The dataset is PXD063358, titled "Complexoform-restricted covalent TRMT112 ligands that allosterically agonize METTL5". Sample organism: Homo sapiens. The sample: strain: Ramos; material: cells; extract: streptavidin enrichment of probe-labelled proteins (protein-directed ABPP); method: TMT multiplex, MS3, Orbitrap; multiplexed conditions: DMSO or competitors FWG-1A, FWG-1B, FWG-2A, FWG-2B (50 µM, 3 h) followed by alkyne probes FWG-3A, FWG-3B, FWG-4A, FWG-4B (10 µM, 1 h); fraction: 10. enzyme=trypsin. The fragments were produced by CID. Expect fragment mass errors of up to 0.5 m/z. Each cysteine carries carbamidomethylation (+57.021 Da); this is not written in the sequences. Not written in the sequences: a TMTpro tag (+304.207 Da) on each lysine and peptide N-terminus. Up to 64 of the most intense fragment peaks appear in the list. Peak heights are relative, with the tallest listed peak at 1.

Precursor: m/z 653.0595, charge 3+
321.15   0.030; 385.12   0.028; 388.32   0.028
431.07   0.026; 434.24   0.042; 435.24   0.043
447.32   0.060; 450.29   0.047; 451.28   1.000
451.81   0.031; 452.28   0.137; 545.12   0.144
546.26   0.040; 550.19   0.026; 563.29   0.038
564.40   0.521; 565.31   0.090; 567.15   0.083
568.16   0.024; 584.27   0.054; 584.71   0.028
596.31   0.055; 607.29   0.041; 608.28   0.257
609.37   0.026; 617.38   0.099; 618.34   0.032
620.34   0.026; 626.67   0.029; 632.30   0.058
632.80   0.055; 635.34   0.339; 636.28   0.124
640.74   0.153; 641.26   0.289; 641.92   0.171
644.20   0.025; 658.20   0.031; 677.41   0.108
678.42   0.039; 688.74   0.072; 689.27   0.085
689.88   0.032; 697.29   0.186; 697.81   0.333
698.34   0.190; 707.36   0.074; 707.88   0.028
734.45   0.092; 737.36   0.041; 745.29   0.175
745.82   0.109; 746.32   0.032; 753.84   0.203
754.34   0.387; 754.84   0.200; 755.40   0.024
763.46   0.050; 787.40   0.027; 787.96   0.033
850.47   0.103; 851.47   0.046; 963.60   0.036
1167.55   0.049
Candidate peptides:
1. LWDYIDGILIK (almost certain, 99%)
Modifications: only the fixed ones
Elemental formula: C82[13C]14H151N15[15N]4O23
Bonds covered: 4 of 10
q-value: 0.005
Precursor neutral mass: 1956.157 Da
Interpreted peaks: 451.28 is y1, 564.40 is y2, 754.34 is b10++, 697.81 is b9++, 641.26 is b8++, 677.41 is y3 or y9++, 565.31 is y2 isotope, 584.27 is b7++, 1167.55 is b7, 434.24 is y1-NH3